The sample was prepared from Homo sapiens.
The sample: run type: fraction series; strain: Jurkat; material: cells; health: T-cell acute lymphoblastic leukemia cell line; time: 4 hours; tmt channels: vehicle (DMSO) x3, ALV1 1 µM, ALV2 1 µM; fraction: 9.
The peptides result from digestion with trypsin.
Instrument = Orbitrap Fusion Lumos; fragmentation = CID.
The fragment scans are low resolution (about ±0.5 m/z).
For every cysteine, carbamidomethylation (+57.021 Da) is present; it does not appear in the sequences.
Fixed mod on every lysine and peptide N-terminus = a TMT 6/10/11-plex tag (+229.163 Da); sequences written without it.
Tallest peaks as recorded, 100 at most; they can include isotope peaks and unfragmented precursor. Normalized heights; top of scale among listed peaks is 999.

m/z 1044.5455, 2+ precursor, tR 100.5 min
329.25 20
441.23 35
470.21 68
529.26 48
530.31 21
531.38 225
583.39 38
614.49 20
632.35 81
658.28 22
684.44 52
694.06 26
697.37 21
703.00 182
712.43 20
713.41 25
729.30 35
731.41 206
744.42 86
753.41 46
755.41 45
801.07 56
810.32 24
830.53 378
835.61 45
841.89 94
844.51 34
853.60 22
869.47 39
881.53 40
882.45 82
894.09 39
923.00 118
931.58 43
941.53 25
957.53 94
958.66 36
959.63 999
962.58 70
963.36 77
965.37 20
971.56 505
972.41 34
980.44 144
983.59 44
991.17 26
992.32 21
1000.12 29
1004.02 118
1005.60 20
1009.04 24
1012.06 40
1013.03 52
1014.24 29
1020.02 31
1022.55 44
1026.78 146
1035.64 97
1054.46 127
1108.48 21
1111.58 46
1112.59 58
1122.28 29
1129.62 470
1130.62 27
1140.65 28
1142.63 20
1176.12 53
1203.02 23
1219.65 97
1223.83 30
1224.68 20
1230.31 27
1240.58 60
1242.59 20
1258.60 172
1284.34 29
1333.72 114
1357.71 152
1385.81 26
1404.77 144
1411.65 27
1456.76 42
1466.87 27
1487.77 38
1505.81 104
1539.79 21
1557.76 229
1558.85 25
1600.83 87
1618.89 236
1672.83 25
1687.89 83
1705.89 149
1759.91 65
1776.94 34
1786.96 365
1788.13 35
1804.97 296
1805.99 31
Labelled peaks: y4 470.21; y5 +L 583.39; y6 +T 684.44; y7 +A 755.41; y8 +N 869.47; y10 +PY 1129.62; y11 +E 1258.60; y12 +V 1357.71; y13 +V 1456.76; y14 +T 1557.76; y15 +D 1672.83; y16 +S 1759.91; b1 +V 329.25; b3 +SD 531.38; b4 +T 632.35; b5 +V 731.41; b6 +V 830.53; b7 +E 959.63; b9 +PY 1219.65; b10 +N 1333.72; b11 +A 1404.77; b12 +T 1505.81; b13 +L 1618.89; b14 +S 1705.89; b15 +V 1804.97; b16++ +H 971.56; y10-H2O 1111.58; y10-NH3 1112.59; y11-H2O 1240.58; y14-H2O 1539.79; b4-H2O 614.49; b5-H2O 713.41; b7-H2O 941.53; b12-H2O 1487.77; b13-H2O 1600.83; b14-H2O 1687.89; b15-H2O 1786.96; a7 931.58; precursor-H2O++ 1035.64; y10 isotope 1130.62; y14 isotope 1558.85; b15-H2O isotope 1788.13; b15 isotope 1805.99
Assignment: VSDTVVEPYNATLSVHQ
Match probability: 0.99
Error: +1.3 ppm
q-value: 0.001
Measured neutral mass: 2087.076 Da
Specificity: one end was not made by the enzyme
Residues the ladder does not order: P8-Y9